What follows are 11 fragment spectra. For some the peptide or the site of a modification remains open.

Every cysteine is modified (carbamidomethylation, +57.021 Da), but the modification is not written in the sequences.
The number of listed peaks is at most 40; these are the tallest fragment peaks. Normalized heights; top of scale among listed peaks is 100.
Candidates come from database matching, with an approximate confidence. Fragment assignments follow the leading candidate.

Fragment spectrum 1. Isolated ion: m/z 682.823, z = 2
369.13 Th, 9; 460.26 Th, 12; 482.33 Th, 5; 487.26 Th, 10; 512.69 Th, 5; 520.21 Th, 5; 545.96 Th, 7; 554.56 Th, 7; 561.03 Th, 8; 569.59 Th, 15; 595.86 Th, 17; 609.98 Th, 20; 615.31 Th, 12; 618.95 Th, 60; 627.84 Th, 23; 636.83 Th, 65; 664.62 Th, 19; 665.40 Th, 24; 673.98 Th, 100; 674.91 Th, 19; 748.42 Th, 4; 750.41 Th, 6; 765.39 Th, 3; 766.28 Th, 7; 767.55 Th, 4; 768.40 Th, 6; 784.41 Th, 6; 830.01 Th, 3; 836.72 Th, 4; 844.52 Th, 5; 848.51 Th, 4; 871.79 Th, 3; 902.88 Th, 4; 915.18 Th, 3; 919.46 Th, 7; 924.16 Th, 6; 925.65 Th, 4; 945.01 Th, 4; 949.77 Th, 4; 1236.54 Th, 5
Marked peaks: -
Candidate sequences: unidentified
Neutral mass: 1363.631 Da

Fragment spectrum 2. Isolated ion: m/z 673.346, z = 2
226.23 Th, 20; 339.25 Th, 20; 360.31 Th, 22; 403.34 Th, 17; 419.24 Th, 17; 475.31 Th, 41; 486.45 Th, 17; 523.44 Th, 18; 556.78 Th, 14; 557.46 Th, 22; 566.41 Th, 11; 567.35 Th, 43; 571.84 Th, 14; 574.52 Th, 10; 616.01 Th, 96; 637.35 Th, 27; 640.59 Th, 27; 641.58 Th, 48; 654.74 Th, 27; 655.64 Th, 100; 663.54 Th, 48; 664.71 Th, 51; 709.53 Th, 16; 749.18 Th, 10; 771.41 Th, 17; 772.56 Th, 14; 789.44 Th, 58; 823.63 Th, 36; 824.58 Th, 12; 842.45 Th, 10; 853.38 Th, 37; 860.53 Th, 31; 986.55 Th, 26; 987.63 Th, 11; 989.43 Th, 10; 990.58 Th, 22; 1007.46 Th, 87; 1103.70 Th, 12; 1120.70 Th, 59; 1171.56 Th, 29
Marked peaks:
b3: 226.23
y4: 523.44
precursor-H2O²⁺: 664.71
b9: 823.63
b9 M+1: 824.58
b11-H2O: 990.58
y10-NH3: 1103.70
y10: 1120.70
b12: 1171.56
Candidate sequences:
1. AGPGEQGLLNAYR, probability 35%
2. something unlisted, probability 65%
Neutral mass: 1344.677 Da

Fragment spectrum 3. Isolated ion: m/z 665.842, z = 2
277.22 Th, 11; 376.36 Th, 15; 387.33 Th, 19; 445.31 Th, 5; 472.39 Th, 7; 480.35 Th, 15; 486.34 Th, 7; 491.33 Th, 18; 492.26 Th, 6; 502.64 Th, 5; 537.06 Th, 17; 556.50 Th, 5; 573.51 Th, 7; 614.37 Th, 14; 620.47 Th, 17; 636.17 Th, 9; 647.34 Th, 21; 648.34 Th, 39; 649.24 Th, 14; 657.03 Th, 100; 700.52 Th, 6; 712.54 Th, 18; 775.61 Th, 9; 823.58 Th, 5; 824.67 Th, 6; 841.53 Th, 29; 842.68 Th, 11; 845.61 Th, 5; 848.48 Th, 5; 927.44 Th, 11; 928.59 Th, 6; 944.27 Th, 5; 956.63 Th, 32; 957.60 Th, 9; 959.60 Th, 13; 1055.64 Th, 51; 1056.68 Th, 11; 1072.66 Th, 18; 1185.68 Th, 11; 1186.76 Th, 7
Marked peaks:
y3: 387.33
b4-H2O: 472.39
y4: 486.34
y5: 614.37
precursor-H2O²⁺: 657.03
b6-NH3: 700.52
y7-H2O: 823.58
y7-NH3: 824.67
y7: 841.53
y7 M+1: 842.68
b7: 845.61
b8-NH3: 927.44
b8-NH3 M+1: 928.59
y9: 1055.64
y9 M+1: 1056.68
y10-NH3: 1185.68
y10-NH3 M+1: 1186.76
Candidate sequences:
1. QFDVNLQVPDR, probability 90%
Explained intensity: 49%; Neutral mass: 1329.669 Da

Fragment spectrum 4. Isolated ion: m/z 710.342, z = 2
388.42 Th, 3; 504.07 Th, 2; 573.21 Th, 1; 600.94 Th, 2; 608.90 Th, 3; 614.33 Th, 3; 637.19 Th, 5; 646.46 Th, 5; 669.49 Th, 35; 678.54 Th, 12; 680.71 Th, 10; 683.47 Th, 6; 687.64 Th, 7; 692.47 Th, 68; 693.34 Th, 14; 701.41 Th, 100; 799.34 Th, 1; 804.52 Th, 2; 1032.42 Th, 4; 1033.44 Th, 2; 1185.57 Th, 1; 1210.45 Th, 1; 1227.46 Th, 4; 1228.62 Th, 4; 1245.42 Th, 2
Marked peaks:
y3: 388.42
y6-H2O: 683.47
b10: 1032.42
b10 M+1: 1033.44
b12-H2O: 1227.46
b12: 1245.42
Candidate sequences:
1. (ac)-MADSSGQQGKGRR, probability 70%
2. ERANGM(ox)ELDGRR, probability 5%
3. something unlisted, probability 25%
More than one peptide fits the precursor and some of the fragments.
Neutral mass: 1418.669 Da

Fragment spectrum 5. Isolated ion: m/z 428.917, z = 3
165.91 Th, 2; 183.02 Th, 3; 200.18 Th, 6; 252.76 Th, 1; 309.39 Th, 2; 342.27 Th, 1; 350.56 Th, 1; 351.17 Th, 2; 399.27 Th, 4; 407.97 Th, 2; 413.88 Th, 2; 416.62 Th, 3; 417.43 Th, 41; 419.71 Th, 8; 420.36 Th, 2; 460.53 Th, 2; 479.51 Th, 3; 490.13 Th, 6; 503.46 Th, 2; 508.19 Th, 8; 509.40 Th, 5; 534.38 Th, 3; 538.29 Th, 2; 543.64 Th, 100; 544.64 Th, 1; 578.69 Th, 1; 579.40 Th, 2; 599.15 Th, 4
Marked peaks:
b2: 200.18
y3: 416.62
y9²⁺: 508.19
y10²⁺: 543.64
Candidate sequences:
1. AQAQAAAEKLRK, probability 90%
Explained intensity: 53%; Neutral mass: 1283.729 Da

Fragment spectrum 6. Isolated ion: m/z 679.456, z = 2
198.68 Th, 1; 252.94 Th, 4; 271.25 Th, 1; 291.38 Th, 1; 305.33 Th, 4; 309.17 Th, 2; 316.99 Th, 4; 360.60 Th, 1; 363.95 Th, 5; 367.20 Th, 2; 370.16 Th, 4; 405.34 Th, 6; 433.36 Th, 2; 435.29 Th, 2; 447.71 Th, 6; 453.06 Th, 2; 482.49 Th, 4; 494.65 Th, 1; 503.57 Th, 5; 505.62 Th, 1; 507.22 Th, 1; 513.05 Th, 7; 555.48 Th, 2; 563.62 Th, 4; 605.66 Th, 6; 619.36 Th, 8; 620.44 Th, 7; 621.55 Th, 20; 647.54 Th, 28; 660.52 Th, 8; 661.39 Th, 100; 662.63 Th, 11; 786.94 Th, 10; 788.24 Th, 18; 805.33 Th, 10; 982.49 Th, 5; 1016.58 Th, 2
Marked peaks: -
Candidate sequences: no confident match
Neutral mass: 1356.897 Da

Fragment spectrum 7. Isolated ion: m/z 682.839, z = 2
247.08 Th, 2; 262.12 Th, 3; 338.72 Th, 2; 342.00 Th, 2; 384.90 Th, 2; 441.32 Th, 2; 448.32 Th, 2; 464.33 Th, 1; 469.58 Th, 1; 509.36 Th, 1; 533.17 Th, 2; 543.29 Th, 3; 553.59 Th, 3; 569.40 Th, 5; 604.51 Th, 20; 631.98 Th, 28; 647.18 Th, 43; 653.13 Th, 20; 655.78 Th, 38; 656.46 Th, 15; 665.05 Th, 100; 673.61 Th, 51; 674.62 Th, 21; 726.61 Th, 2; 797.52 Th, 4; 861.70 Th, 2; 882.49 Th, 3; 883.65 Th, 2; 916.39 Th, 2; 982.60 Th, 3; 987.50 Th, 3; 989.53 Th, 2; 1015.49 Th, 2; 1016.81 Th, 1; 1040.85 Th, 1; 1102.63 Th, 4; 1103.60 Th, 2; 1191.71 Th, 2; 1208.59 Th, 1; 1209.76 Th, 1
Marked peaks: -
Candidate sequences: unassigned
Neutral mass: 1363.663 Da

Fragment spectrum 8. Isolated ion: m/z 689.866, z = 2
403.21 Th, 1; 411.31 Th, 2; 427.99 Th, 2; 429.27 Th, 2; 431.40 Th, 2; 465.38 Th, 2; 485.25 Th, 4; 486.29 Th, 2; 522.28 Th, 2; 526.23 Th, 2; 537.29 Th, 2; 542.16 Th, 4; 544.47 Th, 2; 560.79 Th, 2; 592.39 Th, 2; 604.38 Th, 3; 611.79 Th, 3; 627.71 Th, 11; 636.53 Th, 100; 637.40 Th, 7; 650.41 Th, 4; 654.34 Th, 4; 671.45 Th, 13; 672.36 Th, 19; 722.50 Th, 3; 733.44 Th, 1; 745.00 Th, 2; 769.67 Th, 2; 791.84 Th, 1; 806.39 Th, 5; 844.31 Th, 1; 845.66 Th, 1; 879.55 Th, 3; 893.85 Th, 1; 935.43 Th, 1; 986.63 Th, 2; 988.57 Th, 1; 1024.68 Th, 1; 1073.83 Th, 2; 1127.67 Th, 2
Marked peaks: -
Candidate sequences: unidentified
Neutral mass: 1377.717 Da

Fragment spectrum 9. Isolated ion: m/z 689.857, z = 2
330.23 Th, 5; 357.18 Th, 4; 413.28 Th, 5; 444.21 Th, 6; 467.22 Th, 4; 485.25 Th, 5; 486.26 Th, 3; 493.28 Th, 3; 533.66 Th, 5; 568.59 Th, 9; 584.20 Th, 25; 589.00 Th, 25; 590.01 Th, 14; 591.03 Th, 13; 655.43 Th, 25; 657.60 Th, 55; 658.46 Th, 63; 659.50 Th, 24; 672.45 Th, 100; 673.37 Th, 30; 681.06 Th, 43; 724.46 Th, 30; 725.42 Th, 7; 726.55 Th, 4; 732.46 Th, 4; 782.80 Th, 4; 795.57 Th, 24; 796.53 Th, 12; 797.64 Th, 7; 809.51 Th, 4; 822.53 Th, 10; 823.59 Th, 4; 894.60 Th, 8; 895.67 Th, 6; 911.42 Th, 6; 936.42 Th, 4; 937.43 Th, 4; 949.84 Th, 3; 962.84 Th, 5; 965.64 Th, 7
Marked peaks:
b5-H2O: 467.22
b5: 485.25
b6: 584.20
y12²⁺: 589.00
b7: 655.43
precursor-H2O²⁺: 681.06
y7: 724.46
y7 M+1: 725.42
y8: 795.57
y8 M+1: 796.53
y9: 894.60
y9 M+1: 895.67
y10: 965.64
Candidate sequences:
1. SDPNAVAPAPQGVR, probability 90%
Explained intensity: 35%; Neutral mass: 1377.699 Da

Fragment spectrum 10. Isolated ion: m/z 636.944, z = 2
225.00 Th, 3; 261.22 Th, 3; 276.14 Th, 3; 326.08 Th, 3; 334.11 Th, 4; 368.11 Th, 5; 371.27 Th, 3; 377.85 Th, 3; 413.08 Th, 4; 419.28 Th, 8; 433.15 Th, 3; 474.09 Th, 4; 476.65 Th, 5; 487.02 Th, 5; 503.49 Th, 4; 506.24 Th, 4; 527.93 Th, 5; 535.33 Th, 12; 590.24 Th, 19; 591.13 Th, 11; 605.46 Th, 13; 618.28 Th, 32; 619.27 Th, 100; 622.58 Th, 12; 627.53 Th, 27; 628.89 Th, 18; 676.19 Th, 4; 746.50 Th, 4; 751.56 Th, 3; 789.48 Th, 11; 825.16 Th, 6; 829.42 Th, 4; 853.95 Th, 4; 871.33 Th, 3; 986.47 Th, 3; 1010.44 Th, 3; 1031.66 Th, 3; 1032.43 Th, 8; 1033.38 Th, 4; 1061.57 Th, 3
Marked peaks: -
Candidate sequences: none found
Neutral mass: 1271.873 Da

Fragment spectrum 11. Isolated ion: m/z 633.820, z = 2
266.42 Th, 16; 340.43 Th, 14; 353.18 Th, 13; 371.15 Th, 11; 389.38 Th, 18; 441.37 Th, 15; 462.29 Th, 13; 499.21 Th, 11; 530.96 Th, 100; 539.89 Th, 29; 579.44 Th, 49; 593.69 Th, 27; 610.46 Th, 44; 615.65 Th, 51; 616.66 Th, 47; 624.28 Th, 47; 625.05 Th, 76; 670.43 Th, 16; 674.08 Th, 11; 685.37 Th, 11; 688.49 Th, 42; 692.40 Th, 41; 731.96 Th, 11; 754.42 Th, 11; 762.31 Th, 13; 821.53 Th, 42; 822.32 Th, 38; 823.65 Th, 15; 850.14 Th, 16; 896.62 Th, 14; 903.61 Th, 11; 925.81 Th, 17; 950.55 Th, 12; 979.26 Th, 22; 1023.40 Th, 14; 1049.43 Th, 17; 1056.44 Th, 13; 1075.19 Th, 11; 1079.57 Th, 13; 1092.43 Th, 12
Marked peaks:
b3-H2O: 353.18
b3: 371.15
y5: 593.69
precursor-H2O²⁺: 625.05
b7: 821.53
y8: 896.62
b8: 950.55
Candidate sequences:
1. KNQESSFEAVK, probability 45%
2. MGQKKTMGTER, probability 30%
3. something unlisted, probability 25%
More than one peptide fits the precursor and some of the fragments.
Neutral mass: 1265.625 Da

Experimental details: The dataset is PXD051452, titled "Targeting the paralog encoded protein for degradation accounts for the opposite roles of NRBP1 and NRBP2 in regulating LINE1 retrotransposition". The sample under study is from Homo sapiens. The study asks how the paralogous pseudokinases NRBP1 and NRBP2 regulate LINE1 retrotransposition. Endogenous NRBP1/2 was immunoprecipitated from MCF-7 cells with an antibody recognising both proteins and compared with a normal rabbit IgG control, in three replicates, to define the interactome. Protease: trypsin. MS2 resolution: low (0.5 m/z tolerance).